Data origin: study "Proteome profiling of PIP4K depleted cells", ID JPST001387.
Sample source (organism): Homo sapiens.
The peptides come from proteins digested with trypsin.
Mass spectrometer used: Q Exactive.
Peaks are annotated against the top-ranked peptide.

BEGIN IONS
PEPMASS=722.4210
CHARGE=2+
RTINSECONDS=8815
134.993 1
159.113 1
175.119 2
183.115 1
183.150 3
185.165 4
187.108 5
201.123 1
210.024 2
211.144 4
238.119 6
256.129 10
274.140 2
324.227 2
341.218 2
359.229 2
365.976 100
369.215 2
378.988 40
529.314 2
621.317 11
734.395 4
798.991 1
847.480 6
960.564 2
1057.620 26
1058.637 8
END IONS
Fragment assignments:
175.119 → y1 +R
621.317 → y4 +PYW
734.395 → y5 +L
847.480 → y6 +L
960.564 → y7 +L
1057.620 → y8 +P
529.314 → y8²⁺
187.108 → b2 +VS
274.140 → b3 +S
256.129 → b3-H2O
369.215 → b4-H2O
159.113 → a2
324.227 → internal LPL
First choice: VSSLPLLLPYWR
Confidence: firm, 99%
PTMs: none
Monoisotopic mass: 1442.8286 Da
Precursor neutral mass: 1442.827 Da
Order not shown by the fragments: V1-S2, P9-W11